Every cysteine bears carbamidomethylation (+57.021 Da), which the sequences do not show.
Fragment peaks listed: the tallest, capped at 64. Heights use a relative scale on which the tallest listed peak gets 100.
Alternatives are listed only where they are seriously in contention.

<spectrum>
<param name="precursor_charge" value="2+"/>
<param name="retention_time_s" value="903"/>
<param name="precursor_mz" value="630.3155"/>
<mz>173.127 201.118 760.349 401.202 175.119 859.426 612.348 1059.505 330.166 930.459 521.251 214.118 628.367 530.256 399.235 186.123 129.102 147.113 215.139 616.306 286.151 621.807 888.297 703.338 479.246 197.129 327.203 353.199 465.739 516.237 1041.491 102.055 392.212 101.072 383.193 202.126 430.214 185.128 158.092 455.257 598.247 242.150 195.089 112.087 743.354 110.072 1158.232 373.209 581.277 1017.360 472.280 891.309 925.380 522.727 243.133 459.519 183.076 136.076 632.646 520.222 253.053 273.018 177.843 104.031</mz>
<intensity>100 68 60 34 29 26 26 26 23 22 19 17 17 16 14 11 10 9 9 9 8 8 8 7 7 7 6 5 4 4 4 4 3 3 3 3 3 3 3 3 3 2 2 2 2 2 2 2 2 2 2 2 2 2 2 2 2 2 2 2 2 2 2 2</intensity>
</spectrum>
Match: SIEAVGSHSGSTK
Estimated confidence: high
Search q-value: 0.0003
Protein match: Peptidyl-prolyl cis-trans isomerase (GSMUA_295660.1, A0A804HT22)
Protein positions: 149-161
Fragment matches:
| m/z | ion |
|---|---|
| 173.127 | a2 |
| 760.349 | y8 |
| 401.202 | b4 |
| 859.426 | y9 |
| 1059.505 | y11 |
| 330.166 | b3 |
| 930.459 | y10 |
| 521.251 | y11-H2O²⁺ |
| 530.256 | y11²⁺ |
| 129.102 | y1-H2O |
| 147.113 | y1 |
| 215.139 | internal IE-CO |
| 616.306 | y6 |
| 621.807 | prec-NH3²⁺ |
| 703.338 | y7 |
| 479.246 | y5 |
| 465.739 | y10²⁺ |
| 1041.491 | y11-H2O |
| 102.055 | Imm-E |
| 392.212 | y4 |
| 383.193 | b4-H2O |
| 430.214 | y9²⁺ |
| 110.072 | Imm-H |
| 373.209 | a4 |
| 243.133 | internal IE |

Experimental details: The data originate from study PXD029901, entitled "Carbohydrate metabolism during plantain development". Organism of origin: Musa AAB Group. Conditions of this sample: material: fruit pulp; extract: phenol extraction, ammonium acetate precipitation, tryptic digest. Cleavage enzyme: trypsin. The peptides were measured on Q Exactive.